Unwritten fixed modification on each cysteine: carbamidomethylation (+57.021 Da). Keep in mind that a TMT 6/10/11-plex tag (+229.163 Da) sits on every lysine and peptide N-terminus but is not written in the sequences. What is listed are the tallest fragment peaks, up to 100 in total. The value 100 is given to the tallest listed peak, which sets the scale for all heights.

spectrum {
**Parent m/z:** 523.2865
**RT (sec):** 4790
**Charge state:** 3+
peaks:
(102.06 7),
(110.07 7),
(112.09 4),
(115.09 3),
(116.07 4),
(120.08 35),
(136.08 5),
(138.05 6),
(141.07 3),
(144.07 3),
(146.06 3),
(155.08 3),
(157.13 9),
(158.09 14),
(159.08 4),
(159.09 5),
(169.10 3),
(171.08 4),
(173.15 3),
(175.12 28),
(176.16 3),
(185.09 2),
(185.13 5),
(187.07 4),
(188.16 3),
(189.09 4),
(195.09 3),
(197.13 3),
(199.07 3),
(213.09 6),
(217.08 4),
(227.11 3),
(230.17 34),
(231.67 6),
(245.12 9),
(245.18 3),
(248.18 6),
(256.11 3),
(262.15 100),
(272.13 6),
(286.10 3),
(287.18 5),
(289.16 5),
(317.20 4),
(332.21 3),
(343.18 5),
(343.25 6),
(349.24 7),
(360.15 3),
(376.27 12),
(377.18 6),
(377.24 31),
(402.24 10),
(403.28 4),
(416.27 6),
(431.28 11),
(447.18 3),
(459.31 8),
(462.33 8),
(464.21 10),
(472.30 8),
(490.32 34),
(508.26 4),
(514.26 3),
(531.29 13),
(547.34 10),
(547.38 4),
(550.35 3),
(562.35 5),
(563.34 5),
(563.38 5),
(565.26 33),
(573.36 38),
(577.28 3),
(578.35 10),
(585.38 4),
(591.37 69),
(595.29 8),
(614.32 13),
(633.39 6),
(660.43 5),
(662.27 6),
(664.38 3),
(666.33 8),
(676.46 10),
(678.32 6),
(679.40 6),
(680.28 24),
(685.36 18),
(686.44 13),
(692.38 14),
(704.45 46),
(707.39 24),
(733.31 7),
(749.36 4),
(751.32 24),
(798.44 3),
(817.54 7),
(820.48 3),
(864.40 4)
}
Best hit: FITLLADTSDSR, near certain
PTMs: only the fixed ones; Elemental formula: C66[13C]4H115N16[15N]O23; Theoretical neutral mass: 1566.8456 Da; Matched intensity: 64%; Bonds covered: 11 of 11; Order not shown by the fragments: none
Identified fragments: 112.09 Imm-R-NH3 | 120.08 Imm-F | 157.13 LA-CO internal | 158.09 y1-NH3 | 159.08 AD-CO internal | 171.08 TS-H2O internal | 175.12 y1 | 185.13 LA internal | 187.07 AD internal | 189.09 TS internal | 199.07 DT-H2O internal | 217.08 DT internal | 230.17 cleaved tag | 245.12 y2-NH3 | 262.15 y2 | 349.24 a1 | 360.15 y3-NH3 | 377.18 y3 | 377.24 b1 | 447.18 y4-NH3 | 462.33 a2 | 464.21 y4 | 490.32 b2 | 563.38 a3 | 565.26 y5 | 573.36 b3-H2O | 591.37 b3 | 662.27 y6-H2O | 676.46 a4 | 680.28 y6 | 686.44 b4-H2O | 704.45 b4 | 733.31 y7-H2O | 751.32 y7 | 817.54 b5 | 864.40 y8

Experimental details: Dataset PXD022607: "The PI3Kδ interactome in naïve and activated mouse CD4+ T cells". Derived from Mus musculus. Recorded for this sample: material: CD4+ T cell blasts; extract: streptavidin affinity purification; mixed: p110δ-AviTag vs control pull-down, unstimulated vs TCR-stimulated. Peptides were produced with trypsin as the protease. Acquisition details: instrument Q Exactive Plus, fragmentation HCD.